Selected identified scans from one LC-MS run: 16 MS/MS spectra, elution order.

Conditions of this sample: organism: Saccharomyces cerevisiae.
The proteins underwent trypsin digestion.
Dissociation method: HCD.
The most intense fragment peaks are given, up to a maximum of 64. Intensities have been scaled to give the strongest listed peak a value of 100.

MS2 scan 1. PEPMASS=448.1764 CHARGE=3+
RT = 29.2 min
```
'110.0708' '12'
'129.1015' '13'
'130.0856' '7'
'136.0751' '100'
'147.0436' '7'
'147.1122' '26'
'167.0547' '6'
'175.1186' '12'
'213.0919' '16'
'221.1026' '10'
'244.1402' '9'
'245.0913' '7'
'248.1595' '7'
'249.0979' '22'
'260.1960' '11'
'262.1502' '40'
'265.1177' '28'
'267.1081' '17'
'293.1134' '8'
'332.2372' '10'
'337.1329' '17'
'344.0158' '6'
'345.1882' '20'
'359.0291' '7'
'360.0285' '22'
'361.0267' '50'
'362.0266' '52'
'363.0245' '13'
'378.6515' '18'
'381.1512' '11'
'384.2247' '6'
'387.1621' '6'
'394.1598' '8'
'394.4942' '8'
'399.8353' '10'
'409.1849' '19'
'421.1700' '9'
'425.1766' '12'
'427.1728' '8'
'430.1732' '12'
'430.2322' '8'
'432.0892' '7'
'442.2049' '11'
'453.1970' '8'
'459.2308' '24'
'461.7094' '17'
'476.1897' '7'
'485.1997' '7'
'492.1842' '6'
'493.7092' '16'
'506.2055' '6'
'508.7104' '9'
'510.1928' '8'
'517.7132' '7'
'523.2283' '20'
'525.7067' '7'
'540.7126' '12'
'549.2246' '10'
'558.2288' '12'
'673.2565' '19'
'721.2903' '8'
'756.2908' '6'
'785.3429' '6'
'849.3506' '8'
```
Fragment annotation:
| m/z | ion |
|---|---|
| 110.0708 | imm(H) |
| 136.0751 | imm(Y) |
| 175.1186 | y(1) |
| 244.1402 | y(2)-H2O |
| 262.1502 | y(2) |
| 265.1177 | a(2) |
| 293.1134 | b(2) |
| 337.1329 | b(5)^2 |
| 345.1882 | y(3)-CH4SO |
| 381.1512 | int(HQD) |
| 409.1849 | y(3) |
| 430.1732 | b(3) |
| 459.2308 | y(4)-CH4SO |
| 493.7092 | y(8)-CH4SO^2 |
| 506.2055 | y(4)-NH3 |
| 510.1928 | int(EHQD) |
| 523.2283 | y(4) |
| 525.7067 | y(8)^2 |
| 558.2288 | b(4) |
| 673.2565 | b(5) |
| 721.2903 | y(6)-CH4SO |
| 756.2908 | b(6)-CH4SO |
| 849.3506 | y(7)-CH4SO |
Leading candidate: YEHQDM[+15.9949]NM[+15.9949]SR
Conf.: 99%
Alternative assignments: -
Modified residues: oxidation on M6 and oxidation on M8; Precursor error: -0.3 ppm; Neutral mass: 1341.507 Da

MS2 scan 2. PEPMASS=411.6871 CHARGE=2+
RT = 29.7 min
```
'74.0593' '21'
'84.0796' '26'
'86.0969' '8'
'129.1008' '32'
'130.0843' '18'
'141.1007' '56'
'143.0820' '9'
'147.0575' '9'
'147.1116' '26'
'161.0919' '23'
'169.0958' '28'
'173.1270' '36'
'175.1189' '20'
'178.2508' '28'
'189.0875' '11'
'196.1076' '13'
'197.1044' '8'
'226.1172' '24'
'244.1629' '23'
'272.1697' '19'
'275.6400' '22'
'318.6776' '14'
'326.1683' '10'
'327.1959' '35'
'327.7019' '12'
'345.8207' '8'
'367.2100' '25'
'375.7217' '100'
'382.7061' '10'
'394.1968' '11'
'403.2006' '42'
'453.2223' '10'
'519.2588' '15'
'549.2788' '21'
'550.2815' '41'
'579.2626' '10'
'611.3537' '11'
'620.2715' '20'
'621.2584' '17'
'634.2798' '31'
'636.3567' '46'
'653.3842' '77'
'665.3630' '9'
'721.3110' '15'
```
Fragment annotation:
| m/z | ion |
|---|---|
| 74.0593 | a(1) |
| 84.0796 | imm(K-NH3) |
| 129.1008 | y(1)-H2O |
| 130.0843 | y(1)-NH3 |
| 147.1116 | y(1) |
| 161.0919 | a(2) |
| 189.0875 | b(2) |
| 244.1629 | y(2) |
| 519.2588 | y(4) |
| 634.2798 | y(5) |
| 721.3110 | y(6) |
Leading candidate: TSDTC[+71.0371]PK
Conf.: 90%
Alternative assignments: -
Neutral mass: 821.360 Da

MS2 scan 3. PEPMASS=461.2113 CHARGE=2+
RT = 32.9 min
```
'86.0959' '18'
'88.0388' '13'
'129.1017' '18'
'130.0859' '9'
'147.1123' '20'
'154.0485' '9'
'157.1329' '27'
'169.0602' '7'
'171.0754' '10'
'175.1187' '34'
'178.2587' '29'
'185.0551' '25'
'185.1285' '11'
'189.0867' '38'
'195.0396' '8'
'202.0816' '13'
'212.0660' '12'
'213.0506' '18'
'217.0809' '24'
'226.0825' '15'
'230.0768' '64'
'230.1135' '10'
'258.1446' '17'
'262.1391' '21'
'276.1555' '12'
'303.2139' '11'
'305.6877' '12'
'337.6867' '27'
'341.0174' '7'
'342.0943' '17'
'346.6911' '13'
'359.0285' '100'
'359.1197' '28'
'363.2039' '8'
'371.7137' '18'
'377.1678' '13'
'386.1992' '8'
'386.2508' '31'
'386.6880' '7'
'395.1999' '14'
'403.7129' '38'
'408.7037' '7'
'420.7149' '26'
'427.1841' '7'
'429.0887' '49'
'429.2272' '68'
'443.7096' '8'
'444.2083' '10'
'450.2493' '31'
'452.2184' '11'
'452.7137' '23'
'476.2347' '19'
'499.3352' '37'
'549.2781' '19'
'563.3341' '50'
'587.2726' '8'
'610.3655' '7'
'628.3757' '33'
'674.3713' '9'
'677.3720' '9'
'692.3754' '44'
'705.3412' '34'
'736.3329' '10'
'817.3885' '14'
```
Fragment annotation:
| m/z | ion |
|---|---|
| 88.0388 | imm(D) |
| 129.1017 | y(1)-H2O |
| 130.0859 | y(1)-NH3 |
| 147.1123 | y(1) |
| 189.0867 | a(2) |
| 217.0809 | b(2) |
| 262.1391 | y(2) |
| 377.1678 | y(3) |
| 476.2347 | y(4) |
| 587.2726 | y(5)-NH3 |
| 705.3412 | y(6) |
Leading candidate: SETQVDDK
Conf.: 90%
Alternative assignments: -
Modified residues: none; Precursor error: -0.7 ppm; Neutral mass: 920.408 Da

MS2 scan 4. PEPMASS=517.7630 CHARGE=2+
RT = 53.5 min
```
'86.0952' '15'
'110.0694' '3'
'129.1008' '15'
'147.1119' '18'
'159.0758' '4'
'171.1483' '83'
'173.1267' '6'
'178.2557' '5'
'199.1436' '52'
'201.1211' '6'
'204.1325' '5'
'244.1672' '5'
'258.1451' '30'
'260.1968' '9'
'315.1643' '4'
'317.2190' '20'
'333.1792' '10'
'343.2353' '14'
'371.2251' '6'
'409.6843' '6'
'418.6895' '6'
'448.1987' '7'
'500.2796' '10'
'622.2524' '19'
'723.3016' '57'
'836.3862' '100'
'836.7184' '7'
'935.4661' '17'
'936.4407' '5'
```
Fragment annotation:
| m/z | ion |
|---|---|
| 86.0952 | imm(L/I) |
| 129.1008 | y(1)-H2O |
| 147.1119 | y(1) |
| 171.1483 | a(2) |
| 199.1436 | b(2) |
| 204.1325 | y(2) |
| 315.1643 | y(3)-H2O |
| 333.1792 | y(3) |
| 409.6843 | y(7)-H2O^2 |
| 418.6895 | y(7)^2 |
| 448.1987 | y(4) |
| 622.2524 | y(5) |
| 723.3016 | y(6) |
| 836.3862 | y(7) |
| 935.4661 | y(8) |
Leading candidate: VVITC[+71.0371]DEGK
Conf.: 90%
Alternative assignments: -
Neutral mass: 1033.511 Da

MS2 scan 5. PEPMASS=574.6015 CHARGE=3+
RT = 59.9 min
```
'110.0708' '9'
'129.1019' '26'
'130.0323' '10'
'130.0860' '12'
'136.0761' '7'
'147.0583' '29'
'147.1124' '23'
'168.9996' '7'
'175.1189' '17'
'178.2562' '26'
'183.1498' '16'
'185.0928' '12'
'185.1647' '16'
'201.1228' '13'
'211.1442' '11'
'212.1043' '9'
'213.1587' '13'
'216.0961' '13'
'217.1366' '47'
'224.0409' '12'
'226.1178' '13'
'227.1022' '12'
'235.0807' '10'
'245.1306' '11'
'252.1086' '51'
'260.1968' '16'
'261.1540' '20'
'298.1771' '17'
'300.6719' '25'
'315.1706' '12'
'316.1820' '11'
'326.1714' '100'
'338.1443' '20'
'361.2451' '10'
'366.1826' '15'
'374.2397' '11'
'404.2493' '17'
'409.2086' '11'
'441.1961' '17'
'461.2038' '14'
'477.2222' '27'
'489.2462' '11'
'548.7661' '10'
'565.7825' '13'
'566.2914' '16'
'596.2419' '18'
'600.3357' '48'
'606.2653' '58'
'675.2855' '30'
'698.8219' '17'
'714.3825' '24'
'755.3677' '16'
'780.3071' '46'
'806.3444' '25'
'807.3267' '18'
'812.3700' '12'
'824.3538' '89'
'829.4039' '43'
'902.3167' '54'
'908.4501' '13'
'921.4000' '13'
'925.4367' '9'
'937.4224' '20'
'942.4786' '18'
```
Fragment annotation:
| m/z | ion |
|---|---|
| 110.0708 | imm(H) |
| 129.1019 | y(1)-H2O |
| 130.0860 | y(1)-NH3 |
| 147.1124 | y(1) |
| 235.0807 | b(2)-NH3 |
| 252.1086 | b(2) |
| 261.1540 | y(2) |
| 300.6719 | y(5)^2 |
| 374.2397 | y(3) |
| 477.2222 | b(4) |
| 600.3357 | y(5) |
| 606.2653 | b(5) |
| 714.3825 | y(6) |
| 780.3071 | b(6) |
| 812.3700 | y(7)-NH3 |
| 829.4039 | y(7) |
| 942.4786 | y(8) |
Leading candidate: HNPQEC[+71.0371]LDNPELNK
Conf.: 90%
Alternative assignments: -
Neutral mass: 1720.783 Da

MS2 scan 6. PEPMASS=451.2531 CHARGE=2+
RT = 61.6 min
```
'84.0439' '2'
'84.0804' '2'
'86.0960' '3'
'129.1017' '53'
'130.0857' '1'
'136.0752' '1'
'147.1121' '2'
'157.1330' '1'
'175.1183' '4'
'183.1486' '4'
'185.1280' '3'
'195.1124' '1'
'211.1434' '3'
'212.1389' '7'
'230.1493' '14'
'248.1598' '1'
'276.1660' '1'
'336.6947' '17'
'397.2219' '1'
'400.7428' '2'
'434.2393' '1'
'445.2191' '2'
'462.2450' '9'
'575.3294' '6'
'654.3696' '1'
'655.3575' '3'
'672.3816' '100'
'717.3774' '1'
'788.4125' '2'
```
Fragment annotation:
| m/z | ion |
|---|---|
| 84.0439 | imm(E-H2O) |
| 84.0804 | imm(K-NH3) |
| 86.0960 | imm(L/I) |
| 129.1017 | y(1)-H2O |
| 130.0857 | y(1)-NH3 |
| 147.1121 | y(1) |
| 157.1330 | a(2) |
| 185.1280 | b(2) |
| 717.3774 | y(6) |
| 788.4125 | y(7) |
Leading candidate: IADLVNEK
Conf.: 90%
Alternative assignments: -
Modified residues: none; Precursor error: +0.0 ppm; Neutral mass: 900.492 Da

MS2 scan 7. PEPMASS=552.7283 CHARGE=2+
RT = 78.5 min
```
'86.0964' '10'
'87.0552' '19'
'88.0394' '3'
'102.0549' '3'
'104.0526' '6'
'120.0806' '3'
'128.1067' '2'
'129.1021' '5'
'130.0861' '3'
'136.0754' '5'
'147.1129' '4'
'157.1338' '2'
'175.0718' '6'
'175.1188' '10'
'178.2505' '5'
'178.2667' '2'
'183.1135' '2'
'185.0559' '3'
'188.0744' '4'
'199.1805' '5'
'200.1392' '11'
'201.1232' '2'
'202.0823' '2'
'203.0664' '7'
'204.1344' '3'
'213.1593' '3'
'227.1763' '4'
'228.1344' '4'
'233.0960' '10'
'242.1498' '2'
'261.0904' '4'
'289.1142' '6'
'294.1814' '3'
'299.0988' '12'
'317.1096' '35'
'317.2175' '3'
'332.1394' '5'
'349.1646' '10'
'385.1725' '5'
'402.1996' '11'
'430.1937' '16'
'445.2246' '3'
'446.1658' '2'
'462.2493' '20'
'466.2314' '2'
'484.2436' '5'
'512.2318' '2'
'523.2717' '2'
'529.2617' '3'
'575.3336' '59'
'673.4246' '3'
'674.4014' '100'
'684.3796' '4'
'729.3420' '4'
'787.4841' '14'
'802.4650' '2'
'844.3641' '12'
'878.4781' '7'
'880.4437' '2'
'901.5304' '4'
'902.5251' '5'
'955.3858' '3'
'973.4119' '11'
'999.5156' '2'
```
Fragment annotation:
| m/z | ion |
|---|---|
| 87.0552 | imm(N) |
| 88.0394 | imm(D) |
| 102.0549 | imm(E) |
| 104.0526 | imm(M) |
| 120.0806 | imm(F) |
| 129.1021 | y(1)-H2O |
| 130.0861 | y(1)-NH3 |
| 147.1129 | y(1) |
| 233.0960 | a(2) |
| 261.0904 | b(2) |
| 294.1814 | y(2) |
| 729.3420 | y(5) |
| 844.3641 | y(6) |
| 973.4119 | y(7) |
Leading candidate: MEDNC[+71.0371]FFK
Conf.: 90%
Alternative assignments: -
Neutral mass: 1103.442 Da

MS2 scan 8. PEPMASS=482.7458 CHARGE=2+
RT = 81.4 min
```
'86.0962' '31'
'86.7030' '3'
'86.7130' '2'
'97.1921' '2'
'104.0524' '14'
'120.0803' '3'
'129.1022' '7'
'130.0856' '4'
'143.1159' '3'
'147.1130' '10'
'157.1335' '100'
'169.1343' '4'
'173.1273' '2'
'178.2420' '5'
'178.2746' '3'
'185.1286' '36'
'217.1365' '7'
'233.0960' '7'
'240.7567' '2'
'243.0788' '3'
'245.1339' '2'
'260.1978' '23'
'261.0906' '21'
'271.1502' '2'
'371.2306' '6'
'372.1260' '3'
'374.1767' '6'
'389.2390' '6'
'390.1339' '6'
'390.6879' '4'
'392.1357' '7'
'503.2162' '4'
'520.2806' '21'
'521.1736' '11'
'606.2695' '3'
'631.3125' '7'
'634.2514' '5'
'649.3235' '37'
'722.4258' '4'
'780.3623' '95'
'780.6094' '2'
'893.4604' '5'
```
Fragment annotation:
| m/z | ion |
|---|---|
| 86.0962 | imm(L/I) |
| 104.0524 | imm(M) |
| 129.1022 | y(1)-H2O |
| 130.0856 | y(1)-NH3 |
| 147.1130 | y(1) |
| 157.1335 | a(2) |
| 185.1286 | b(2) |
| 217.1365 | int(LM-CO) |
| 233.0960 | int(ME-CO) |
| 243.0788 | int(ME-H2O) |
| 245.1339 | int(LM) |
| 260.1978 | y(2) |
| 261.0906 | int(ME) |
| 371.2306 | y(3)-H2O |
| 372.1260 | int(EME-H2O) |
| 374.1767 | int(LME) |
| 389.2390 | y(3) |
| 390.1339 | int(EME) |
| 390.6879 | y(6)^2 |
| 503.2162 | int(EMEL) |
| 520.2806 | y(4) |
| 521.1736 | int(MEME) |
| 631.3125 | y(5)-H2O |
| 649.3235 | y(5) |
| 780.3623 | y(6) |
| 893.4604 | y(7) |
Leading candidate: ALMEMELK
Conf.: 99%
Alternative assignments: -
Modified residues: none; Precursor error: +0.1 ppm; Neutral mass: 963.477 Da

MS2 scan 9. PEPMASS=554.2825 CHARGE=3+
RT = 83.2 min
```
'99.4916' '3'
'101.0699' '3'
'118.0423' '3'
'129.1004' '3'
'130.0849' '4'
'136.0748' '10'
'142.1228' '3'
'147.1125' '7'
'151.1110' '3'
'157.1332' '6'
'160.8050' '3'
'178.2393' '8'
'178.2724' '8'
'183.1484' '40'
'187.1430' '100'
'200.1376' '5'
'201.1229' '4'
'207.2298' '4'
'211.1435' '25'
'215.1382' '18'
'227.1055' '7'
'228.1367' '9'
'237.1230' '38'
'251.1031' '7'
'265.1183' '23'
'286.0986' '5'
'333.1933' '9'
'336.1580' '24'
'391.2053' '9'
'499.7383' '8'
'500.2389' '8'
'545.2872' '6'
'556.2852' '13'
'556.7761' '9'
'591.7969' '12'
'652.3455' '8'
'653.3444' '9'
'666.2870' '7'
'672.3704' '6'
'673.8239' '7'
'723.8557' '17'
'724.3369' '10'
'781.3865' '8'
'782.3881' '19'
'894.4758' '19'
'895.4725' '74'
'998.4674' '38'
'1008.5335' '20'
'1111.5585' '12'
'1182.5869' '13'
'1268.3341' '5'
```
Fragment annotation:
| m/z | ion |
|---|---|
| 130.0849 | y(1)-NH3 |
| 136.0748 | imm(Y) |
| 147.1125 | y(1) |
| 187.1430 | a(2) |
| 215.1382 | b(2) |
| 333.1933 | y(2) |
| 336.1580 | int(TYA) |
| 499.7383 | y(8)^2 |
| 500.2389 | y(8)^2 iso1 |
| 556.2852 | y(9)^2 |
| 591.7969 | y(10)^2 |
| 723.8557 | y(12)^2 |
| 998.4674 | y(8) |
| 1111.5585 | y(9) |
| 1182.5869 | y(10) |
Leading candidate: TITYAIGENHDLWK
Conf.: 90%
Alternative assignments: -
Modified residues: none; Precursor error: -0.0 ppm; Neutral mass: 1659.826 Da

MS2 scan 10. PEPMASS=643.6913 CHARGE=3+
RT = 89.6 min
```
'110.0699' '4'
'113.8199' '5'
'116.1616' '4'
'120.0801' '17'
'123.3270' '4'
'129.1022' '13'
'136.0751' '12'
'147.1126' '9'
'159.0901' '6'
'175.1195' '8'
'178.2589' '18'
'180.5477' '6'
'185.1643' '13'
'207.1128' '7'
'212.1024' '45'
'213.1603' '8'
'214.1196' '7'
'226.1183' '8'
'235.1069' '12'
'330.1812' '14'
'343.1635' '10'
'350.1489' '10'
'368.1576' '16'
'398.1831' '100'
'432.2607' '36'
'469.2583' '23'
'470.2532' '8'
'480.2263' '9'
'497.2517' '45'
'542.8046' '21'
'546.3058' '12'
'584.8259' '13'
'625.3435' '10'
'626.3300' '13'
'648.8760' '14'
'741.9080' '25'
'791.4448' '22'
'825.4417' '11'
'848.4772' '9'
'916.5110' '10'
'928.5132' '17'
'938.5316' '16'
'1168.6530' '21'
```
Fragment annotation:
| m/z | ion |
|---|---|
| 110.0699 | imm(H) |
| 120.0801 | imm(F) |
| 129.1022 | y(1)-H2O |
| 147.1126 | y(1) |
| 207.1128 | a(2) |
| 235.1069 | b(2) |
| 330.1812 | b(3)-H2O |
| 584.8259 | y(10)^2 |
| 648.8760 | y(11)^2 |
| 741.9080 | y(13)^2 |
| 791.4448 | b(14)^2 |
| 848.4772 | b(15)^2 |
| 1168.6530 | y(10) |
Leading candidate: FSIVADKPLFHLVNNSK
Conf.: 90%
Alternative assignments: -
Modified residues: none; Precursor error: +0.0 ppm; Neutral mass: 1928.052 Da

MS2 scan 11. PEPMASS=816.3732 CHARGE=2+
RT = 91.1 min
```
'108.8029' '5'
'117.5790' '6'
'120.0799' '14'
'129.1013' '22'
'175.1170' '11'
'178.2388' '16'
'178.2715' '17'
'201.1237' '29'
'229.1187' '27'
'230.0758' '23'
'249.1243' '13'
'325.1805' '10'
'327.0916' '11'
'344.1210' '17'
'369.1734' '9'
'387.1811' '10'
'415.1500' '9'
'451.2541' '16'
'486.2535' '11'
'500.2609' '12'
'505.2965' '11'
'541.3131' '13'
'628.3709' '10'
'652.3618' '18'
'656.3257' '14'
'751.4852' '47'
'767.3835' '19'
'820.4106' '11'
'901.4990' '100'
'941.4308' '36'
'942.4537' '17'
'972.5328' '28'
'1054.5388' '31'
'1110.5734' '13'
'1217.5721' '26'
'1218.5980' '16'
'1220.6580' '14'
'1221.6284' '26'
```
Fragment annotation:
| m/z | ion |
|---|---|
| 120.0799 | imm(F) |
| 129.1013 | y(1)-H2O |
| 230.0758 | b(2) |
| 327.0916 | b(3)-NH3 |
| 344.1210 | b(3) |
| 415.1500 | b(4) |
| 505.2965 | y(5) |
| 652.3618 | y(6) |
| 767.3835 | y(7) |
| 941.4308 | y(8) |
| 1054.5388 | y(9) |
| 1217.5721 | y(10) |
Leading candidate: NDNAYLC[+71.0371]DFGLSTK
Conf.: 90%
Alternative assignments: -
Neutral mass: 1630.732 Da

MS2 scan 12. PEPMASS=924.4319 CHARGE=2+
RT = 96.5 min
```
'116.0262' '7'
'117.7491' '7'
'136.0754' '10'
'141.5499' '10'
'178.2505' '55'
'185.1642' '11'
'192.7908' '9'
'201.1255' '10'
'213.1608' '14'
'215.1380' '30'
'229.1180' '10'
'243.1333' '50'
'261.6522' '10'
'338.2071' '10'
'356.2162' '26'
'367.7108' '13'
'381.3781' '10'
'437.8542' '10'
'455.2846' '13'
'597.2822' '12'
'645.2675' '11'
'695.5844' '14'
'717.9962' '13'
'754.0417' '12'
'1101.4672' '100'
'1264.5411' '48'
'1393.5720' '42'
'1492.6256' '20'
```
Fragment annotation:
| m/z | ion |
|---|---|
| 136.0754 | imm(Y) |
| 185.1642 | int(LV-CO) |
| 213.1608 | int(LV) |
| 215.1380 | a(2) |
| 229.1180 | int(VE) |
| 243.1333 | b(2) |
| 338.2071 | b(3)-H2O |
| 356.2162 | b(3) |
| 455.2846 | b(4) |
| 597.2822 | y(4) |
| 1101.4672 | y(8) |
| 1264.5411 | y(9) |
| 1393.5720 | y(10) |
| 1492.6256 | y(11) |
Leading candidate: ELLVEYPEYDC[+71.0371]FTR
Conf.: 90%
Alternative assignments: -
Neutral mass: 1846.849 Da

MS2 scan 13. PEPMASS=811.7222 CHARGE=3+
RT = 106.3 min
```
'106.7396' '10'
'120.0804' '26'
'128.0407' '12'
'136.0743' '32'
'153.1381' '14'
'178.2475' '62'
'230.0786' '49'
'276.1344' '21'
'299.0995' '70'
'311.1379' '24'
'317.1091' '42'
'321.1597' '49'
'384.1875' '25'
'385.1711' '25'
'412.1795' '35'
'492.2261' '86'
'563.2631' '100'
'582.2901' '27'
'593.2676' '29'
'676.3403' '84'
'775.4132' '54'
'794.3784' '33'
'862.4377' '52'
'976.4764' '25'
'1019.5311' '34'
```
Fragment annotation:
| m/z | ion |
|---|---|
| 120.0804 | imm(F) |
| 136.0743 | imm(Y) |
| 230.0786 | b(2) |
| 276.1344 | int(FQ) |
| 299.0995 | b(3)-H2O |
| 311.1379 | int(YF) |
| 317.1091 | b(3) |
| 321.1597 | y(2) |
| 412.1795 | b(4)-H2O |
| 492.2261 | y(4) |
| 563.2631 | y(5) |
| 593.2676 | b(5) |
| 676.3403 | y(6) |
| 775.4132 | y(7) |
| 862.4377 | y(8) |
| 976.4764 | y(9) |
Leading candidate: DNSLYFQLFNNTNSVLAGNC[+71.0371]K
Conf.: 90%
Alternative assignments: -
Neutral mass: 2432.145 Da

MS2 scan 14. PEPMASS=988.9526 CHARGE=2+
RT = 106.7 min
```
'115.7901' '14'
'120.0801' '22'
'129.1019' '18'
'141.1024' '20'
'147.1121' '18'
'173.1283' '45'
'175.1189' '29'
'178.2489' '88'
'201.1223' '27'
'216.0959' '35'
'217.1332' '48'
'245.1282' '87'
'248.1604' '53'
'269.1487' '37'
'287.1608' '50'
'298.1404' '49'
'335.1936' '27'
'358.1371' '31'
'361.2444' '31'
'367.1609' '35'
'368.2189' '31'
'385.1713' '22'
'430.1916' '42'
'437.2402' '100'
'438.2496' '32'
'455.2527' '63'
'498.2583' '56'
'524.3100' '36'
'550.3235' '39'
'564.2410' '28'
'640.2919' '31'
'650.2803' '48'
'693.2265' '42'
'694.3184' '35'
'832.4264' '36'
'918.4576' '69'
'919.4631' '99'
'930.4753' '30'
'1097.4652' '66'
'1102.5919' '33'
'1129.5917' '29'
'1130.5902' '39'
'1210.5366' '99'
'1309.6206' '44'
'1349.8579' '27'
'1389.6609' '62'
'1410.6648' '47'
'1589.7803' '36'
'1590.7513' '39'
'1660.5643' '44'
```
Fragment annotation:
| m/z | ion |
|---|---|
| 120.0801 | imm(F) |
| 129.1019 | y(1)-H2O |
| 147.1121 | y(1) |
| 298.1404 | int(PAE) |
| 335.1936 | y(3) |
| 367.1609 | b(4) |
| 498.2583 | y(4) |
| 650.2803 | b(7)-H2O |
| 1097.4652 | y(8) |
| 1210.5366 | y(9) |
| 1309.6206 | y(10) |
| 1410.6648 | y(11) |
Leading candidate: [-17.0265]-QSAPAETVIC[+71.0371]DYFYTSK
Conf.: 90%
Alternative assignments: -
Neutral mass: 1975.891 Da

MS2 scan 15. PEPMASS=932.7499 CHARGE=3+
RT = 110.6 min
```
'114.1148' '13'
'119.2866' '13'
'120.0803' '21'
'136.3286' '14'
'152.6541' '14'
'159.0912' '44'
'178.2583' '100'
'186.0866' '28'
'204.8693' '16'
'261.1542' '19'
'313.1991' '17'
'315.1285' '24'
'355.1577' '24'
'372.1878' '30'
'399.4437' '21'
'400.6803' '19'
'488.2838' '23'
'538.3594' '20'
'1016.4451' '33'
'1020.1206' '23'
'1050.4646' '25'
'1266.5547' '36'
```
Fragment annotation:
| m/z | ion |
|---|---|
| 120.0803 | imm(F) |
| 159.0912 | imm(W) |
| 186.0866 | b(2) |
| 261.1542 | y(2) |
| 315.1285 | b(3) |
| 372.1878 | y(3)-NH3 |
| 488.2838 | y(4) |
| 1016.4451 | b(9) |
| 1266.5547 | y(10) |
Leading candidate: NAENWSSNLQEWANEFQEMVQNK
Conf.: 90%
Alternative assignments: -
Modified residues: none; Precursor error: +1.2 ppm; Neutral mass: 2795.228 Da

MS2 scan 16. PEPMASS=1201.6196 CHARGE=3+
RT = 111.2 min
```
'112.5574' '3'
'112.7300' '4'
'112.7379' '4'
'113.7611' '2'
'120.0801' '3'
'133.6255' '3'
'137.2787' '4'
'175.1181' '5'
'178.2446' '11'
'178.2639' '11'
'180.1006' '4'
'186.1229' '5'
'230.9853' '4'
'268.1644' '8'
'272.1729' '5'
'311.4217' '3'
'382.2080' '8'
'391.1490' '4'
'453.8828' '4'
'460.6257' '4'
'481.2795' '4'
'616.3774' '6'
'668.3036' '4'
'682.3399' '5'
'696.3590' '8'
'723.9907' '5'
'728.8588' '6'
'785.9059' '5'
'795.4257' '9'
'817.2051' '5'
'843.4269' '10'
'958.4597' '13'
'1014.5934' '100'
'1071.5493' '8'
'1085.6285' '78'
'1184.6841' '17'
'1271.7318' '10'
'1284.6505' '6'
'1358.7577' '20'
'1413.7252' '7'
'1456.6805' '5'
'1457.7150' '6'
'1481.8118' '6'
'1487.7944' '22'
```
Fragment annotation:
| m/z | ion |
|---|---|
| 120.0801 | imm(F) |
| 175.1181 | y(1) |
| 186.1229 | a(2) |
| 268.1644 | int(PGI) |
| 382.2080 | int(PGIN) |
| 481.2795 | b(5) |
| 616.3774 | y(5) |
| 682.3399 | b(7) |
| 795.4257 | b(8) |
| 1014.5934 | y(9) |
| 1085.6285 | y(10) |
| 1184.6841 | y(11) |
| 1271.7318 | y(12) |
| 1284.6505 | b(12) |
| 1358.7577 | y(13) |
| 1413.7252 | b(13) |
| 1487.7944 | y(14) |
Leading candidate: NVPGINSLNFDIEQQIM[+15.9949]SVESSVAPSTIINTLR
Conf.: 90%
Alternative assignments: -
Modified residues: oxidation on M17; Precursor error: +2.0 ppm; Neutral mass: 3601.837 Da